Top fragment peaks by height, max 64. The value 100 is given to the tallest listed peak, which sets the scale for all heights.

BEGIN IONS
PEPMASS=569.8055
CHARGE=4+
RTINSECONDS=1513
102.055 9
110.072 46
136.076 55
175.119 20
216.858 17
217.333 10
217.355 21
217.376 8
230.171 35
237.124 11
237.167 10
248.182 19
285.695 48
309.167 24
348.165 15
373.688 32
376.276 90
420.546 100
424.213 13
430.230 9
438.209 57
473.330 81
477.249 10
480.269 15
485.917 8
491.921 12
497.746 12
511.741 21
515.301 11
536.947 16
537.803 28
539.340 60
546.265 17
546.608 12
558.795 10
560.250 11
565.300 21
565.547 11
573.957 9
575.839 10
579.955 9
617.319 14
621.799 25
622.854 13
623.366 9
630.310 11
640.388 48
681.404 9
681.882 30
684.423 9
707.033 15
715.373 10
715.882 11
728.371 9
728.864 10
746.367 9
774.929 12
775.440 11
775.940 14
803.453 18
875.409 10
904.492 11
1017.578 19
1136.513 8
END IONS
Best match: (tmt)-SVGRDDREDITYTYK(tmt)
Confidence: 0.99
PTMs: a TMT 6/10/11-plex tag on the N-terminus and a TMT 6/10/11-plex tag on K15; Precursor error: +3.5 ppm; Share of listed intensity explained: 43%; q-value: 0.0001; Protein: Protein-glutamine gamma-glutamyltransferase 2 (Tgm2, Q9WVJ6); Position in protein: 430-444; Residues whose order the peaks leave open: S1-D6, R7-D9
Peak identities:
immonium E	102.055
immonium Y	136.076
cleaved tag	230.171
y1	376.276
b9+++	420.546
b6++	430.230
b11+++	491.921
y2	539.340
b12+++	546.265
p-H2O++++	565.300
p-NH3++++	565.547
b13+++	579.955
b9-NH3++	621.799
y3-NH3	623.366
b9++	630.310
y3	640.388
b11-H2O++	728.371
b11-NH3++	728.864
y4	803.453
y5	904.492
y6	1017.578

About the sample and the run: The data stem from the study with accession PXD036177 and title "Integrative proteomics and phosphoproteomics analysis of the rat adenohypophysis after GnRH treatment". Biological source: Rattus norvegicus. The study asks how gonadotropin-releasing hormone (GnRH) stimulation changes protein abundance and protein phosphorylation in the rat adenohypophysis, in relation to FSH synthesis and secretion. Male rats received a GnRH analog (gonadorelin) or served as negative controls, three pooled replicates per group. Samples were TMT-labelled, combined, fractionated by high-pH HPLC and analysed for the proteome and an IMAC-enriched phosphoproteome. Conditions of this sample: material: adenohypophysis; multiplexed conditions: negative control and GnRH (gonadorelin) treated. The protease used was trypsin. Instrument used: Q Exactive HF. Fragmentation used: HCD.